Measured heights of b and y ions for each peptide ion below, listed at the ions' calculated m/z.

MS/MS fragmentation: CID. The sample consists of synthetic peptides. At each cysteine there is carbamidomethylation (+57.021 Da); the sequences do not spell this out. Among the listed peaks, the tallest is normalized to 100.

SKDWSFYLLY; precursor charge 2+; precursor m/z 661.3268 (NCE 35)
[
216.13;4.0 = b2
295.17;24.0 = y2
302.64;3.0 = b5^2
331.16;1.0 = b3
408.25;8.0 = y3
514.25;14.0 = b8^2
517.24;20.0 = b4
571.31;100.0 = y4
604.27;11.0 = b5
718.38;8.0 = y5
751.34;39.0 = b6
805.41;10.0 = y6
914.40;29.0 = b7
991.49;2.0 = y7
1027.49;72.0 = b8
1106.52;5.0 = y8
1140.57;99.0 = b9
]

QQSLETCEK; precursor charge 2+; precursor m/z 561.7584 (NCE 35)
[
257.12;6.9 = b2
276.16;6.9 = y2
433.70;6.9 = y7^2
436.19;24.1 = y3
537.23;96.5 = y4
666.28;100.0 = y5
779.36;13.8 = y6
866.39;37.9 = y7
]

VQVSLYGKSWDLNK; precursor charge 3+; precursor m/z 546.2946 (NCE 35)
[
228.13;19.7 = b2
327.20;5.3 = b3
374.24;3.9 = y3
474.25;2.6 = y8^2
489.27;1.3 = y4
527.32;1.3 = b5
555.78;3.9 = y9^2
612.32;2.6 = y10^2
632.32;2.6 = b11^2
655.84;25.0 = y11^2
705.37;100.0 = y12^2
762.38;9.2 = y6
769.40;18.4 = y13^2
]

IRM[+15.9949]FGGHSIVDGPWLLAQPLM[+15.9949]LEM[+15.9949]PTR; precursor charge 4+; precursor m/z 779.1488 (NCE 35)
[
272.47;3.0 = b7^3
282.65;1.0 = b4^2
301.48;1.0 = b8^3
325.15;1.0 = y5^2
339.67;2.0 = b6^2
372.20;1.0 = b10^3
373.22;16.0 = y3
381.69;3.0 = y6^2
429.55;2.0 = b12^3
451.72;2.0 = b8^2
455.21;4.0 = y7^2
508.26;3.0 = b9^2
511.75;3.0 = y8^2
520.25;13.0 = y4
523.93;15.0 = b14^3
557.79;4.0 = b10^2
560.28;50.0 = y9^2
561.62;56.0 = b15^3
564.30;4.0 = b4
599.32;27.0 = b16^3
615.31;15.0 = b11^2
621.32;4.0 = b5
622.99;37.0 = b17^3
624.31;12.0 = y10^2
643.82;10.0 = b12^2
649.30;19.0 = y5
659.83;9.0 = y11^2
665.68;8.0 = b18^3
678.34;5.0 = b6
692.35;10.0 = b13^2
698.03;13.0 = b19^3
716.37;14.0 = y12^2
735.73;16.0 = b20^3
762.38;40.0 = y6
772.91;2.0 = y13^2
784.74;2.0 = b21^3
785.39;31.0 = b14^2
812.75;2.0 = y21^3
815.40;2.0 = b7
822.43;10.0 = b22^3
831.76;2.0 = y22^3
841.93;92.0 = b15^2
865.95;14.0 = y14^2
898.47;39.0 = b16^2
899.79;6.0 = y24^3
902.43;4.0 = b8
909.42;17.0 = y7
914.48;44.0 = y15^2
933.99;45.0 = b17^2
942.99;6.0 = y16^2
946.81;9.0 = b25^3
948.80;8.0 = y25^3
980.49;12.0 = b26^3
998.02;100.0 = b18^2
1000.50;13.0 = y17^2
1000.83;5.0 = y26^3
1015.51;6.0 = b9
1022.50;7.0 = y8
1046.54;7.0 = b19^2
1050.04;4.0 = y18^2
1103.09;9.0 = b20^2
1106.58;2.0 = y19^2
1114.58;3.0 = b10
1119.55;57.0 = y9
1176.60;10.0 = b21^2
1229.61;5.0 = b11
1247.61;8.0 = y10
1286.63;1.0 = b12
1297.67;4.0 = b23^2
1318.65;2.0 = y11
]

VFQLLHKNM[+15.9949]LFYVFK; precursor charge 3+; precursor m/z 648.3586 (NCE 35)
[
197.13;1.0 = y3^2
247.14;8.0 = b2
294.18;11.0 = y2
375.20;17.0 = b3
393.25;1.0 = y3
408.74;1.0 = y6^2
433.77;4.0 = b7^2
482.25;5.0 = y7^2
488.29;11.0 = b4
490.79;8.0 = b8^2
539.28;9.0 = y8^2
556.31;13.0 = y4
564.31;11.0 = b9^2
601.37;5.0 = b5
603.32;30.0 = y9^2
620.85;26.0 = b10^2
671.85;62.0 = y10^2
694.38;8.0 = b11^2
703.38;14.0 = y5
728.39;43.0 = y11^2
738.43;9.0 = b6
775.91;5.0 = b12^2
784.94;53.0 = y12^2
816.47;20.0 = y6
825.45;19.0 = b13^2
848.97;100.0 = y13^2
866.52;9.0 = b7
898.98;19.0 = b14^2
922.50;36.0 = y14^2
963.50;6.0 = y7
980.57;1.0 = b8
1077.54;8.0 = y8
1205.64;4.0 = y9
]

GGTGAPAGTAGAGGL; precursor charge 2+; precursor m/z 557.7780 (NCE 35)
[
189.12;1.0 = y2
216.10;2.0 = b3
246.14;2.0 = y3
317.18;2.0 = y4
344.16;25.0 = b5
374.20;7.0 = y5
441.21;3.0 = b6
445.24;11.0 = y6
512.25;12.0 = b7
546.29;6.0 = y7
569.27;2.0 = b8
603.31;12.0 = y8
670.32;8.0 = b9
674.35;3.0 = y9
741.35;7.0 = b10
771.40;100.0 = y10
798.37;3.0 = b11
842.44;2.0 = y11
869.41;6.0 = b12
899.46;6.0 = y12
926.43;2.0 = b13
983.45;3.0 = b14
]